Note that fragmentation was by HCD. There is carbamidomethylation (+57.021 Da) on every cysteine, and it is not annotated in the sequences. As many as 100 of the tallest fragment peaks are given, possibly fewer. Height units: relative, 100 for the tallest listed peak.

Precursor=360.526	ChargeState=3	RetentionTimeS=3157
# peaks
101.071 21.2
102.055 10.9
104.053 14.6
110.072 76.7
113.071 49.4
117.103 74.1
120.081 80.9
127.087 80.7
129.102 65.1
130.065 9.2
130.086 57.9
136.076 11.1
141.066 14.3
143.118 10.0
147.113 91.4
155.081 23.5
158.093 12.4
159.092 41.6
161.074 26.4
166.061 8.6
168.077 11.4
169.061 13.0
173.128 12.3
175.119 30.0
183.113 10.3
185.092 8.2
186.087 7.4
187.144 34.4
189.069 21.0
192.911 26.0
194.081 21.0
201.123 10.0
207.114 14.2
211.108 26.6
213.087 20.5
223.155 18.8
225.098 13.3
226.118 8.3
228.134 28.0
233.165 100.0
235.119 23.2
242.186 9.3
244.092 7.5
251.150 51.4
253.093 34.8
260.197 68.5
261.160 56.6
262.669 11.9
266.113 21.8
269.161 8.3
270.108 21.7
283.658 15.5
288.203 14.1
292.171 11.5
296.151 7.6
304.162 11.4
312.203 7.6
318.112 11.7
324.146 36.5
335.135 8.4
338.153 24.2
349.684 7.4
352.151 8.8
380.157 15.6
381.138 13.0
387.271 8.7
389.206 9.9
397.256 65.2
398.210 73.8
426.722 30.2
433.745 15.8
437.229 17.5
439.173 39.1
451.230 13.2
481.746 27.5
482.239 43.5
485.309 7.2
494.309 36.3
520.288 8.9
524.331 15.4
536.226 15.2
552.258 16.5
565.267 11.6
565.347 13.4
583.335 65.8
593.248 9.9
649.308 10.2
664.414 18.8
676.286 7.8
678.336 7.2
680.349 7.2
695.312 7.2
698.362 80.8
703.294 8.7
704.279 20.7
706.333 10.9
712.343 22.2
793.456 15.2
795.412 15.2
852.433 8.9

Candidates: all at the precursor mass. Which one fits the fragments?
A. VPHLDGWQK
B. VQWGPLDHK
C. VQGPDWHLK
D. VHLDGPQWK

C: VQGPDWHLK.

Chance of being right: 0.99
Fragment annotation:
101.071: Q immonium
110.072: H immonium
129.102: y1-H2O
130.086: y1-NH3
147.113: y1
159.092: W immonium
211.108: b2-NH3
228.134: b2
242.186: y2-H2O
260.197: y2
270.108: internal GPD
283.658: y4-NH3(2+)
292.171: y4(2+)
349.684: y5(2+)
389.206: y6-H2O(2+)
397.256: y3
398.210: y6(2+)
426.722: y7(2+)
437.229: internal WHL
439.173: internal DWH
481.746: y8-H2O(2+)
482.239: y8-NH3(2+)
536.226: internal PDWH
552.258: internal DWHL
583.335: y4
649.308: internal PDWHL
680.349: y5-H2O
698.362: y5
795.412: y6
852.433: y7